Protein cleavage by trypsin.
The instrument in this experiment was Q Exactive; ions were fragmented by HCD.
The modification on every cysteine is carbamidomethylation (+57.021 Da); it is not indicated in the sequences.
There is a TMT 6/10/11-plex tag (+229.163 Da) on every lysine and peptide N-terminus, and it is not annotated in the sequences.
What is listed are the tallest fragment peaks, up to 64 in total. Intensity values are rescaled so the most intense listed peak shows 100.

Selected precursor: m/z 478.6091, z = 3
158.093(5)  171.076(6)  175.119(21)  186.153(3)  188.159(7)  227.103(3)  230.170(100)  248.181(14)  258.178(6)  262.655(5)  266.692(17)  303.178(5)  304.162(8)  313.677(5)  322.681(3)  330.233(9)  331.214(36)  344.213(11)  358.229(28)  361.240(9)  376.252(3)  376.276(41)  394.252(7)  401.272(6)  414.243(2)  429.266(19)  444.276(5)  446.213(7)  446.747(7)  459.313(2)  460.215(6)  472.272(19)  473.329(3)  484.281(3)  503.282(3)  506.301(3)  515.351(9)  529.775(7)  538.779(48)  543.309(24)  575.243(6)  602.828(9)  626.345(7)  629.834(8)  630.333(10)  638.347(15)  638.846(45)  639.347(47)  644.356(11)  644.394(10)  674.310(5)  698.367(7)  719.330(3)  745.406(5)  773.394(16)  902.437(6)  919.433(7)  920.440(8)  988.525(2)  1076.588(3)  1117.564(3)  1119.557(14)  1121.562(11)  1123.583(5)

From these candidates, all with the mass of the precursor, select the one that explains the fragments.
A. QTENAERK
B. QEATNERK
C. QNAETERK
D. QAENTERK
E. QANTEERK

Option E. Matched fragment ions of the b and y series: 8 for A, 8 for B, 10 for C, 10 for D and 12 for E.

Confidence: 99%
Ion assignments:
230.17: cleaved tag
376.28: y1
331.21: y3^2+
358.23: b1
543.31: b3
429.27: b2
266.69: y2^2+
773.39: b5
644.36: b4
644.39: y3-17
515.35: y2-17
330.23: a1
529.78: b7^2+
626.35: b4-18
902.44: b6
258.18: y2-17^2+
401.27: a2
745.41: a5
503.28: y6^2+
1076.59: y7
988.53: y6-17